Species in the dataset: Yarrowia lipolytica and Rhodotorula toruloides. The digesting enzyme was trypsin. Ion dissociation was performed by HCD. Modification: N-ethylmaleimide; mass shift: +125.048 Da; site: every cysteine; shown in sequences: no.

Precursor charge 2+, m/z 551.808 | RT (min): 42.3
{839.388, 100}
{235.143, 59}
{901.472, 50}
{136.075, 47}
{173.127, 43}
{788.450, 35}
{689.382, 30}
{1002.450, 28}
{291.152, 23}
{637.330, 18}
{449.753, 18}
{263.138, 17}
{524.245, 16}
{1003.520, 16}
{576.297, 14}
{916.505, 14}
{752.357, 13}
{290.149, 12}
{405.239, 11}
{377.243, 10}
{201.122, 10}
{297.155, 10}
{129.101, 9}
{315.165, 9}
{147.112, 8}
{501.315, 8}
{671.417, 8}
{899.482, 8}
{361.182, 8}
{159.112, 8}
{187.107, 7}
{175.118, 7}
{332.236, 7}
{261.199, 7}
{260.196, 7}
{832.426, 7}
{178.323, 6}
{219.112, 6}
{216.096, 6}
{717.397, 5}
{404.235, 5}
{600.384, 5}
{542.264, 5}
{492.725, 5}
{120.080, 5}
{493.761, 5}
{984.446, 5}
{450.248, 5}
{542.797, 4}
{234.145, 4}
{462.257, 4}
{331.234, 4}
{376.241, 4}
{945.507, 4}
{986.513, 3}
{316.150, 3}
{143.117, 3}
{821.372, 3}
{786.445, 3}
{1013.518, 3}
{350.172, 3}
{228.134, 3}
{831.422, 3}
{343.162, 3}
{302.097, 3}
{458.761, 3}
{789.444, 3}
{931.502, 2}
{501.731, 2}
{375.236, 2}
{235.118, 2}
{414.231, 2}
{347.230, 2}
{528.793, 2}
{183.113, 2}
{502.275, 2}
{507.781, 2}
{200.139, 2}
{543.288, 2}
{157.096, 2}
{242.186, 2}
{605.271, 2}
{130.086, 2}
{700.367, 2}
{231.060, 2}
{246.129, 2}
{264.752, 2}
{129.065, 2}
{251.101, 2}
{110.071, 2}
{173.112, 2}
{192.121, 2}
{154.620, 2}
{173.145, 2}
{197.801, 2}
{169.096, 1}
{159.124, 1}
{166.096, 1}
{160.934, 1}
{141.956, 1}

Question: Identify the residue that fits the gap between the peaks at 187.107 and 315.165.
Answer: A difference of 128.058 is observed; it matches glutamine (Q), residue mass 128.059.

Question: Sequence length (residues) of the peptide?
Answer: 10 residues in total.

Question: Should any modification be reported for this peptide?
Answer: No, nothing to report.

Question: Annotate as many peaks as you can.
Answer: 147.112 [y1]; 234.145 [y2]; 347.230 [y3]; 462.257 [y4]; 576.297 [y5]; 689.382 [y6]; 788.450 [y7]; 916.505 [y8]; 458.761 [y8(2+)]; 502.275 [y9(2+)]; 187.107 [b2]; 315.165 [b3]; 414.231 [b4]; 129.101 [y1-H2O]; 130.086 [y1-NH3]; 899.482 [y8-NH3]; 449.753 [y8-H2O(2+)]; 450.248 [y8-NH3(2+)]; 986.513 [y9-NH3]; 493.761 [y9-NH3(2+)]; 169.096 [b2-H2O]; 297.155 [b3-H2O]; 159.112 [a2]; 542.797 [precursor-H2O(2+)]; 543.288 [precursor-NH3(2+)]; 316.150 [internal DLS]; 343.162 [internal LND]

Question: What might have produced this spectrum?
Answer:
#1 VSQVLNDLSK: high

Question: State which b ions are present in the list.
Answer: b2, b3 and b4.

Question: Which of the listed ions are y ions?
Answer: y1, y2, y3, y4, y5, y6, y7, y8 and y9.

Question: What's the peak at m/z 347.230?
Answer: Assignment for m/z 347.230: y3, i.e. the last 3 residues (LSK), charge 1+.